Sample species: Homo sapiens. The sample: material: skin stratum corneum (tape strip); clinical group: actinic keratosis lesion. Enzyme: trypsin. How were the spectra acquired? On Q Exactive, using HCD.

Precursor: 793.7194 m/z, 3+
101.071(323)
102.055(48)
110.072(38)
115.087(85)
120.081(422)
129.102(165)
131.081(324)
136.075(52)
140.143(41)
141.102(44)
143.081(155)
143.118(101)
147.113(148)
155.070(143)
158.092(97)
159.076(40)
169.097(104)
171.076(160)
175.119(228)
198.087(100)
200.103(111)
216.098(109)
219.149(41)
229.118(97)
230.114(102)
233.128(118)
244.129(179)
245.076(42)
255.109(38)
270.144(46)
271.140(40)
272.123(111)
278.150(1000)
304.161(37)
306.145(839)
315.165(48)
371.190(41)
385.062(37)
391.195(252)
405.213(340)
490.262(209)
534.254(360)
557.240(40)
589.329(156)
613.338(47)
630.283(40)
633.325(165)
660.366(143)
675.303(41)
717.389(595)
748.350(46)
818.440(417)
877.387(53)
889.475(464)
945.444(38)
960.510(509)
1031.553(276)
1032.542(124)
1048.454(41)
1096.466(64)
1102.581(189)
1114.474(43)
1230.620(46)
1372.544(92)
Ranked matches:
1) (cam)-TFVEVDENGTQAAAATGAVVSER | 0.85
2) something else | 0.15
Calculated monoisotopic mass: 2378.1350 Da | Error: +0.6 ppm | Explained intensity: 79% | Bond coverage: 20 of 22 | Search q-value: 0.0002 | Protein: Serpin B12 (SERPINB12, Q96P63) | Precursor neutral mass: 2378.136 Da | Residues the ladder does not order: N8-G9, T10-Q11
Identified fragments:
a2 278.150
b2 306.145
y7 717.389
y10 960.510
y9 889.475
F immonium 120.081
y8 818.440
b4 534.254
b3 405.213
a1 131.081
Q immonium 101.071
y11 1031.553
y3 391.195
y1 175.119
y4 490.262
y12 1102.581
int AAT 244.129
b5 633.325
y5 589.329
int AA 143.081
y6 660.366
int QA 200.103
int TQ 230.114
int VE 229.118
y1-NH3 158.092
int AA-CO 115.087
b7 877.387
E immonium 102.055
int AAAT 315.165
b6 748.350
int DE 245.076
b9 1048.454
b1 159.076
int QAA 271.140
y2 304.161